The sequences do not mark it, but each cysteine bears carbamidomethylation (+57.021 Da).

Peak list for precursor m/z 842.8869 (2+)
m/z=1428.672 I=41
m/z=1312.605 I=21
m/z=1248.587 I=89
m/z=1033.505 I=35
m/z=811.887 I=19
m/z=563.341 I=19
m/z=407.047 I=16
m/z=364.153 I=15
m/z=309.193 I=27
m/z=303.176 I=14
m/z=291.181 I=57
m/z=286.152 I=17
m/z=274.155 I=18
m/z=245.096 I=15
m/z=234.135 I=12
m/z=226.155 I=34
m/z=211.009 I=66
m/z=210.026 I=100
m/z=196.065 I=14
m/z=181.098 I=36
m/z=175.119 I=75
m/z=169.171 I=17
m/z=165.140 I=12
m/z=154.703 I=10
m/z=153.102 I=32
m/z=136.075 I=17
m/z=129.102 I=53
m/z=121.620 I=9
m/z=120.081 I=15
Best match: KPM(ox)SQEEM(ox)EFIQR, probable
Modifications: oxidation on M3 and oxidation on M8
Chemical formula: C70H113N19O25S2
Error: -0.2 ppm
Bonds covered: 5 of 12
Order not shown by the fragments: K1-P2, S4-E9, F10-I11
Ion assignments:
- y10-CH4SO, 1248.587
- y1, 175.119
- b2, 226.155
- b3-CH4SO, 309.193
- y10, 1312.605
- y4, 563.341
- y2-NH3, 286.152
- immonium F, 120.081
- y2, 303.176

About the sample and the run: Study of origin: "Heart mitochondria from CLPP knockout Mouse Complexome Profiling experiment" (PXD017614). Organism(s): Mus musculus. Sample conditions: material: heart mitochondria; extract: digitonin, BN-PAGE gel slices. Proteins were cut into peptides with trypsin. The mass spectrometer used for acquisition was Q Exactive. Fragment m/z values are singly charged equivalents where a charge could be assigned, and as recorded otherwise.